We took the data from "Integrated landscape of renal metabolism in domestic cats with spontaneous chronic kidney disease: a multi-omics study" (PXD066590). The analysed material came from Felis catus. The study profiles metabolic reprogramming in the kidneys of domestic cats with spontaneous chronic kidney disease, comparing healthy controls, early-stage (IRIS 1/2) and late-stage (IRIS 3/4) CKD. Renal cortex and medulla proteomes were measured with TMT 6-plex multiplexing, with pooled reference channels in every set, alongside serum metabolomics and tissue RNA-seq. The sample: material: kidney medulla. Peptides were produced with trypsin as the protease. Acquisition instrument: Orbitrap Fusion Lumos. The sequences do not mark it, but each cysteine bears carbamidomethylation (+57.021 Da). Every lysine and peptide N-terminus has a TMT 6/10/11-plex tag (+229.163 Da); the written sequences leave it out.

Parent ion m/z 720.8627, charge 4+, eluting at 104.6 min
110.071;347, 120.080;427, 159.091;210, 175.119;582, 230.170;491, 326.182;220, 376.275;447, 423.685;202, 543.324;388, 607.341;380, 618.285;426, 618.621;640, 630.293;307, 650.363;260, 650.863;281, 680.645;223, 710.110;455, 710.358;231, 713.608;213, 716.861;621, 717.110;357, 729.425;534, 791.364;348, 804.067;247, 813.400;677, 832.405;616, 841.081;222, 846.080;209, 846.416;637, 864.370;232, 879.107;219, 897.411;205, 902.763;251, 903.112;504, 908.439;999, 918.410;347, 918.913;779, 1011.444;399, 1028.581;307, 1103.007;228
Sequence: DSQCSGFIERGDRDWISVVTPAR (0.90)
Chemical formula: C120[13C]4H195N36[15N]O40S
Calculated monoisotopic mass: 2879.4187 Da
Matched intensity: 43%
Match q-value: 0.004
Protein: Uromodulin (UMOD, A0ABI7Z939)
Protein positions: 364-386
Species: Felis catus
Neutral mass: 2879.422 Da
Interpreted peaks: 175.119 [y1] | 543.324 [y5] | 729.425 [y7] | 1028.581 [y9] | 650.363 [y11++] | 846.080 [y22+++] | 864.370 [b6] | 1011.444 [b7] | 791.364 [b12++] | 618.285 [b14+++] | 879.107 [b21+++] | 902.763 [b22+++] | 326.182 [y3-NH3] | 918.410 [b14-NH3++] | 120.080 [imm F] | 159.091 [imm W] | 230.170 [cleaved tag] | 618.621 [b14+++ isotope] | 650.863 [y11++ isotope]